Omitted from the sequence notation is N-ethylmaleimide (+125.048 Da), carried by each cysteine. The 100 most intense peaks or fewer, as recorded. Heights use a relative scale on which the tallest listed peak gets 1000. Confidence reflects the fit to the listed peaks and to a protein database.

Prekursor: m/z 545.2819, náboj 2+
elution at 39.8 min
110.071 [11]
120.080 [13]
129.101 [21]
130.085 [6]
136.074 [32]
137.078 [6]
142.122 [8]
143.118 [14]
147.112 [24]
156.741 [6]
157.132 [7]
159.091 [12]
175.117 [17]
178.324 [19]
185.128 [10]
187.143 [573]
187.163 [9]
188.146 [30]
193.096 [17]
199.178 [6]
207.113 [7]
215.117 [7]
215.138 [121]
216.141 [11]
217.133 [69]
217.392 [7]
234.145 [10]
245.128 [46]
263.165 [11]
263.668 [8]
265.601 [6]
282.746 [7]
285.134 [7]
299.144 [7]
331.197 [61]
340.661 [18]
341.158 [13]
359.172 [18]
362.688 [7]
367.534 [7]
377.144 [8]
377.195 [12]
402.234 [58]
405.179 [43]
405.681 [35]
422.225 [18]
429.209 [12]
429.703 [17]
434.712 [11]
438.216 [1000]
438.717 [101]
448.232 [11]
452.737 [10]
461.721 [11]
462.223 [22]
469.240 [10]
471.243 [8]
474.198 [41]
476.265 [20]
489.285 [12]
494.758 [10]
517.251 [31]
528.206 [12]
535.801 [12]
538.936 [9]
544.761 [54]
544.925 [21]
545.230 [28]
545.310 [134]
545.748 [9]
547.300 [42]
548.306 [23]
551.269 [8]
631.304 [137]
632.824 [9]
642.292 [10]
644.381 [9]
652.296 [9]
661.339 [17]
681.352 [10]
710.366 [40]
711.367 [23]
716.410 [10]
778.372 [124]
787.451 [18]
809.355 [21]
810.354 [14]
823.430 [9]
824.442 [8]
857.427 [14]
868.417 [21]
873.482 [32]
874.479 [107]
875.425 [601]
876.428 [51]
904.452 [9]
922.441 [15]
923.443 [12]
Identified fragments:
m/z 438.216: y8²⁺
m/z 875.425: y8
m/z 187.143: a2
m/z 631.304: y6
m/z 778.372: y7
m/z 215.138: b2
m/z 438.717: y8²⁺ 13C
m/z 217.133: internal PF-CO
m/z 331.197: y3
m/z 402.234: y4
m/z 876.428: y8 13C
m/z 245.128: internal PF
m/z 474.198: internal PFND
m/z 188.146: a2 13C
m/z 147.112: y1
m/z 129.101: y1-H2O
m/z 359.172: internal PFN
m/z 429.703: y8-NH3²⁺
m/z 120.080: immonium F
m/z 429.209: y8-H2O²⁺
m/z 216.141: b2 13C
m/z 494.758: y9²⁺
m/z 234.145: y2
m/z 377.144: internal FND
m/z 130.085: y1-NH3
Best candidate: TIPFNDAPSK (prob. 99%)
Modifications: none | Intensity explained: 71% | Backbone bonds with an ion: 8 of 9 | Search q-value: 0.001 | Neutral mass: 1088.549 Da | Order not fixed by the main ion series: N5-D6

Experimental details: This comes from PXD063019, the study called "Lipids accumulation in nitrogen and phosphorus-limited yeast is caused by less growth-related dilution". The study covers Yarrowia lipolytica and Rhodotorula toruloides. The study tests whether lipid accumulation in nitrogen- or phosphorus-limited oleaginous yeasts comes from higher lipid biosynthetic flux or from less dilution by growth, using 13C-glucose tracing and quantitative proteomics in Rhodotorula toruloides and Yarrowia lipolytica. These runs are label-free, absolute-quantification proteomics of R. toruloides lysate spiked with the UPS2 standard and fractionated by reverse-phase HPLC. Conditions of this sample: strain: IFO0880; material: cells; method: label-free data-dependent acquisition, Orbitrap Fusion Lumos. Digestion was done with trypsin. The method of fragmentation was HCD.